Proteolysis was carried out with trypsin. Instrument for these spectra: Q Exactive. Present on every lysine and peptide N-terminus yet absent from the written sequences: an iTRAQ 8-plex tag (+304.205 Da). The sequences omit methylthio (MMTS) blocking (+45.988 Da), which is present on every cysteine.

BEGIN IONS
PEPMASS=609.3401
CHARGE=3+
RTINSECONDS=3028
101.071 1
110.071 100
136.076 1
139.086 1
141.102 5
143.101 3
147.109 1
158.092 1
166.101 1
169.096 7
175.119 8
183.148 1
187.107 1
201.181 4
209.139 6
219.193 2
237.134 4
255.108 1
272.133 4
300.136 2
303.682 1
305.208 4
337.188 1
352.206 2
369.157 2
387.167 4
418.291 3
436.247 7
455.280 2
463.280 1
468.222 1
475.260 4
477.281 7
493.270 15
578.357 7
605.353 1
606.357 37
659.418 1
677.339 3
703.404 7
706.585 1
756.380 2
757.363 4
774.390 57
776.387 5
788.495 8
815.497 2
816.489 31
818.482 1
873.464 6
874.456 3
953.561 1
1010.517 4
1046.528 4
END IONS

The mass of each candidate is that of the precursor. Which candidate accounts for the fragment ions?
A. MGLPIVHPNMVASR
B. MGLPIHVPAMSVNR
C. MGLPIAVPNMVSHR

B: MGLPIHVPAMSVNR.

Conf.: firm
Peak assignments: 175.119 [y1] | 475.260 [y4] | 677.339 [y6] | 774.390 [y7] | 873.464 [y8] | 1010.517 [y9] | 436.247 [b1] | 493.270 [b2] | 606.357 [b3] | 703.404 [b4] | 816.489 [b5] | 953.561 [b6] | 477.281 [b6++] | 158.092 [y1-NH3] | 272.133 [y2-NH3] | 756.380 [y7-H2O] | 757.363 [y7-NH3] | 578.357 [a3] | 788.495 [a5] | 141.102 [PA-CO internal] | 169.096 [PA internal] | 187.107 [SV internal] | 209.139 [HV-CO internal] | 237.134 [HV internal] | 300.136 [PAM internal] | 387.167 [PAMS internal] | 110.071 [immonium H]